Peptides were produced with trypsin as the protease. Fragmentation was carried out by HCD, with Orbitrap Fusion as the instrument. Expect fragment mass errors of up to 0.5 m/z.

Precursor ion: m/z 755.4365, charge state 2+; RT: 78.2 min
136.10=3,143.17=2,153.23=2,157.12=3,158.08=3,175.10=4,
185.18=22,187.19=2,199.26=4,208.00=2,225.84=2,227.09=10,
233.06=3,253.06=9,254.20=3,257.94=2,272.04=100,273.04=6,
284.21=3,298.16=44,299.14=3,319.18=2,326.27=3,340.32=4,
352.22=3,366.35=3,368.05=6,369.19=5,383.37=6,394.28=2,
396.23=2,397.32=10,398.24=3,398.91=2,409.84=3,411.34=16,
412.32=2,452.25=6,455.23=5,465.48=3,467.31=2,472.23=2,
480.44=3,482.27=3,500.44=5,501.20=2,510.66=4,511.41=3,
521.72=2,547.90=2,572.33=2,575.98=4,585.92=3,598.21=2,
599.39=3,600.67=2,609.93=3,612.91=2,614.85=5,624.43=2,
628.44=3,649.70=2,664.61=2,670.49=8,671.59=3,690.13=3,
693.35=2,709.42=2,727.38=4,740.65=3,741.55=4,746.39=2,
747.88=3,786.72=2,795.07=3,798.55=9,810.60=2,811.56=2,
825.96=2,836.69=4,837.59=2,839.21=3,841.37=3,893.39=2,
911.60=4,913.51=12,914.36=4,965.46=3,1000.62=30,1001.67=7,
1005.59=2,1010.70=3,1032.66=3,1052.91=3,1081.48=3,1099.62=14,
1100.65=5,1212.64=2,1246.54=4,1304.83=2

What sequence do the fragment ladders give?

At charge 2+, a precursor m/z of 755.4365 gives a neutral mass of 1508.858 Da.

The y series is read from the C-terminus and starts from water plus a proton (19.018):
y1 175.10: +156.08 = R
y2 272.04: +96.94 = P
y4 500.44: +228.40 = a gap that could be D + L/I, or E + V, or M + P, or N + N
y5 599.39: +98.95 = V
y6 670.49: +71.10 = A
y? 798.55: +128.06 = a gap that could be K/Q, or A + G
y? 913.51: +114.96 = D
y? 1000.62: +87.11 = S
y? 1099.62: +99.00 = V
y? 1212.64: +113.02 = L/I
Step from the last y ion to MH+: 297.23 = a gap that could be C(+57.02) + H

b series, read from the N-terminus, beginning at a proton (1.007):
b2 185.18: +184.17 = a gap that could be A + L/I, or P + S
b3 298.16: +112.98 = L/I
b4 411.34: +113.18 = L/I
b? 911.60: +500.26 = a gap, left open
b? 1010.70: +99.10 = V

Result: [184.17]LLVSD[128.06]AV[228.40]PR, incomplete where a mass is shown. L = Leu or Ile.

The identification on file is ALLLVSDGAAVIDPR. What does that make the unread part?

184.17: AL, 184.121 by calculation
128.06: GA, 128.059 by calculation
228.40: ID, 228.111 by calculation
Peptide mass: 1508.856 Da (calculated).

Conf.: 99%
Peak identities: 175.10 y1; 185.18 b2; 272.04 y2; 298.16 b3; 383.37 a4; 411.34 b4; 412.32 b4 M+1; 500.44 y4; 599.39 y5; 670.49 y6; 671.59 y6 M+1; 798.55 y8; 911.60 b10; 913.51 y9; 914.36 y9 M+1; 1000.62 y10; 1001.67 y10 M+1; 1010.70 b11; 1099.62 y11; 1100.65 y11 M+1; 1212.64 y12